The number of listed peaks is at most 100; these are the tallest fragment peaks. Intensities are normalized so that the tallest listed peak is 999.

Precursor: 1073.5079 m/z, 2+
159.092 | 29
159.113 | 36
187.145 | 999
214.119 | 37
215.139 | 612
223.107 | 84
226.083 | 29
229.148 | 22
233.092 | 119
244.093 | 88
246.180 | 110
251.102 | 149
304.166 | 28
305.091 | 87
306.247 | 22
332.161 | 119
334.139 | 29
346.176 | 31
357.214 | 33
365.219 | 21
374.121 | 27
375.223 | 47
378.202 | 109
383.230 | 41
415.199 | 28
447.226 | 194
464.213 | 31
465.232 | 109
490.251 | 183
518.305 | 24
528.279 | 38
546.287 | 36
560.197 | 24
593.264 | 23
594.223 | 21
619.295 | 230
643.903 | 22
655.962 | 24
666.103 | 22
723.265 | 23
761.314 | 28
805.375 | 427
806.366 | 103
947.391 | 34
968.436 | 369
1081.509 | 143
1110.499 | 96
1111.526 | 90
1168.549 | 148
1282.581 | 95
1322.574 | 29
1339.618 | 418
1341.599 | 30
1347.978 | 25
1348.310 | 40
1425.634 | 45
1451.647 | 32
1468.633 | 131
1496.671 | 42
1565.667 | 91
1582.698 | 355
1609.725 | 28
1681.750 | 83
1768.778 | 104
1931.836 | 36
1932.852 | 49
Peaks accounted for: 246.180 y2; 375.223 y3; 490.251 y4; 619.295 y5; 805.375 y6; 968.436 y7; 1081.509 y8; 1168.549 y9; 1282.581 y10; 1339.618 y11; 1468.633 y12; 1582.698 y13; 1681.750 y14; 1768.778 y15; 1931.836 y16; 215.139 b2; 378.202 b3; 465.232 b4; 357.214 y3-H2O; 1322.574 y11-NH3; 1451.647 y12-NH3; 1565.667 y13-NH3; 447.226 b4-H2O; 546.287 b5-H2O; 187.145 a2; 214.119 VN internal; 223.107 YS-CO internal; 226.083 NE-H2O internal; 233.092 YS-H2O internal; 244.093 NE internal; 251.102 YS internal; 374.121 EDE internal; 464.213 YSVN internal; 560.197 WEDE internal; 159.092 imm W; 1932.852 y16 M+1
Top candidate: TIYSVNEGNSLYWEDEVK, very high, 99%
Molecular formula: C96H140N22O34 | Share of listed intensity explained: 83% | Neutral mass: 2145.001 Da

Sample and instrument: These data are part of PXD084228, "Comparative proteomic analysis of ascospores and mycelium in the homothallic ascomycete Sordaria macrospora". The sample was obtained from Sordaria macrospora. Recorded for this sample: genotype: wild type; medium: SWG medium. The peptides result from digestion with trypsin. How were the spectra acquired? On Q Exactive HF, using HCD.